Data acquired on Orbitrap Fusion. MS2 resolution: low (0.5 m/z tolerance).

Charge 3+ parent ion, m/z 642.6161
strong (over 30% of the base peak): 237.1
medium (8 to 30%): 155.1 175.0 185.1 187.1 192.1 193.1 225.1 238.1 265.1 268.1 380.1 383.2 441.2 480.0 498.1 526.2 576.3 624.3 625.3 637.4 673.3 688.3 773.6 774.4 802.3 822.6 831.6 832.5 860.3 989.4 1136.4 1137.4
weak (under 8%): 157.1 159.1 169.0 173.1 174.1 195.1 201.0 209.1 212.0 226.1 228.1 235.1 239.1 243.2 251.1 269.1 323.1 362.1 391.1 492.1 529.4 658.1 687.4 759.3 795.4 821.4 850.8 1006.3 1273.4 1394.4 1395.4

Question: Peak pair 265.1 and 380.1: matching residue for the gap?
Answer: Subtraction gives 115.0, which matches the residue mass of aspartate (D) (115.0).

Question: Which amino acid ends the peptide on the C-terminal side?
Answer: That is lysine (K).

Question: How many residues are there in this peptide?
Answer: Residue count: 16.

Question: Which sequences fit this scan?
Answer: TYDATTHFETTC[+57.0215]DDIK[+8.0142]
Confidence: 99%

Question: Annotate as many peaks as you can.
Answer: 237.1: a2; 155.1: y1; 268.1: y2; 1136.4: y9; 637.4: y10++; 989.4: y8; 1137.4: y9 13C; 831.6: y14++; 192.1: y3++; 498.1: y4; 383.2: y3; 380.1: b3; 265.1: b2; 860.3: y7; 759.3: y6; 1273.4: y10; 251.1: y2-NH3; 362.1: b3-H2O; 658.1: y5

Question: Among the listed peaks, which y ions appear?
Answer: y1, y2, y3, y4, y5, y6, y7, y8, y9, y10 and y14.